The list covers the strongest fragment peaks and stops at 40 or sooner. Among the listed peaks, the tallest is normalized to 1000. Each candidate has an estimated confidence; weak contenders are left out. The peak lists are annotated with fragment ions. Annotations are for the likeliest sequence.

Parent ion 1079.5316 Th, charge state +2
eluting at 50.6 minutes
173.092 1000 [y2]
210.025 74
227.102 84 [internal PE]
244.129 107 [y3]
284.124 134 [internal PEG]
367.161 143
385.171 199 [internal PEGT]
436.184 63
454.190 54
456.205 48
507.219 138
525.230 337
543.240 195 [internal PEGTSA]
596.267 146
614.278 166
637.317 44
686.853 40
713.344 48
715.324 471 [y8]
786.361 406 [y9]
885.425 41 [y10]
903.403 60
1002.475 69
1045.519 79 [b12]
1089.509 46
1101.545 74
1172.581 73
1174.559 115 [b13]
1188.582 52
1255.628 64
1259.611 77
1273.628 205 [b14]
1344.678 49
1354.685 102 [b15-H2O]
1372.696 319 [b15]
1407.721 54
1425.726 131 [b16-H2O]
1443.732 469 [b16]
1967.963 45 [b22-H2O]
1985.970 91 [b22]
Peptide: LASPSGSTSSGLEVVAPEGTSAPG
How sure: strong
Not ruled out: n/a
Chemical formula: C90H148N24O37
Calculated mass: 2157.0437 Da
Precursor error: +2.3 ppm
Matched intensity: 69%
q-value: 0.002
From protein: Transcription intermediary factor 1-beta (TRIM28, Q13263)
Location: 592-615
Precursor neutral mass: 2157.049 Da
Termini: one end was not made by the enzyme
Order taken from the database: L1-L12, P17-S21, P23-G24

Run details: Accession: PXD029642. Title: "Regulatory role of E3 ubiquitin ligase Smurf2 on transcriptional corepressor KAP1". The sample is from Homo sapiens. Sample details: strain: HEK293T; material: cells; genotype: FLAG-KAP1 overexpression. The protein sample was treated with trypsin for digestion. Instrument: Q Exactive, HCD.